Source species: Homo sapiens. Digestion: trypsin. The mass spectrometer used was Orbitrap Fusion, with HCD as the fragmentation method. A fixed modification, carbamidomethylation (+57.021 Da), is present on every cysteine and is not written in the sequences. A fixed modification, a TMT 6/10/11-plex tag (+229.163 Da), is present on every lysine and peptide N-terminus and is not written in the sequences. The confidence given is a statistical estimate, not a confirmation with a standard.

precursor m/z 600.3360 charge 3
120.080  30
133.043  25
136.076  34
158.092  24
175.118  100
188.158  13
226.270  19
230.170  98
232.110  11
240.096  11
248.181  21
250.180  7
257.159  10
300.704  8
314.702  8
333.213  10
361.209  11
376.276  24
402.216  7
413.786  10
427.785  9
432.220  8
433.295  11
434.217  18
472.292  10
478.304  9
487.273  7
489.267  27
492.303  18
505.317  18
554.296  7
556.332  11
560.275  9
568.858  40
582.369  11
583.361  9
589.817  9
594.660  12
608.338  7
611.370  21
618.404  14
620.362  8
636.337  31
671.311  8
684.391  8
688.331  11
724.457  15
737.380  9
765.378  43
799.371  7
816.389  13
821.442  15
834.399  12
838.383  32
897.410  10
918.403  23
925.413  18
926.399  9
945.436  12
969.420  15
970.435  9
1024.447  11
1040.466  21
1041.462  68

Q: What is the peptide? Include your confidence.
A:
#1 LREILEQQQQER - 99%

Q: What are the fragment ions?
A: y1 (175.118), y3 (432.220), y4 (560.275), y5 (688.331), y6 (816.389), y7 (945.436), y10^3 (434.217), b2^2 (250.180), b3^2 (314.702), b5^2 (427.785), b6^2 (492.303), b7^2 (556.332), b8^2 (620.362), b9^2 (684.391), y1-17 (158.092), y5-17 (671.311), y6-17 (799.371), b3-17 (611.370), b4-17 (724.457), prec-17^3 (594.660), tag ion (230.170)